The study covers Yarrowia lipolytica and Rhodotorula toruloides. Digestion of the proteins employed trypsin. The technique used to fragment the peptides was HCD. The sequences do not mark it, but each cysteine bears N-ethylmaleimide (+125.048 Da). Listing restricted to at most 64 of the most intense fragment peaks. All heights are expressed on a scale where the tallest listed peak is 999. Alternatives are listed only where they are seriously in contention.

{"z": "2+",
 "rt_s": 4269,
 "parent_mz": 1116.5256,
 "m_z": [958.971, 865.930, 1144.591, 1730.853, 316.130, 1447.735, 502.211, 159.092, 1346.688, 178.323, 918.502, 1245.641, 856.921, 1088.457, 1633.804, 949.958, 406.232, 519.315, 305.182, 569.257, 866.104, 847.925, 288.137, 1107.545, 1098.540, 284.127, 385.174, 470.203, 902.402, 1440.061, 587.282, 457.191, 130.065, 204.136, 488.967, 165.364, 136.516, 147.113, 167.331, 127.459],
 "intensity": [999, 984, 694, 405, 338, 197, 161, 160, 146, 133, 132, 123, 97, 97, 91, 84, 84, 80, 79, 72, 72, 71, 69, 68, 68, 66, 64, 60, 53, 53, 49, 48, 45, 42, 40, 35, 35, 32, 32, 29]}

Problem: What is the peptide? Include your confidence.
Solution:
1) WEWPGETTTPEGGEGVLTTGK, probability 99%

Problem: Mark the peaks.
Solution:
958.971: y19++
865.930: y18++
1144.591: y12
1730.853: y18
316.130: b2
1447.735: y15
502.211: b3
159.092: imm(W)
1346.688: y14
918.502: y10
1245.641: y13
856.921: y18-H2O++
1633.804: y17
949.958: y19-H2O++
406.232: y4
519.315: y5
305.182: y3
288.137: a2
284.127: internal PGE
385.174: internal PGET
470.203: internal EWPG
204.136: y2
147.113: y1

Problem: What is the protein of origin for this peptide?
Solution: Cytidyltransferase-like domain-containing protein (AAT19DRAFT_14849, A0A2T0A996, Rhodotorula toruloides), residues 141 to 161 (not unique: other genes encoding it, 1).

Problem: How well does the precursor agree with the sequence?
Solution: Error -0.7 ppm vs. calculated m/z 1116.5264.

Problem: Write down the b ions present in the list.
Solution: b2 and b3.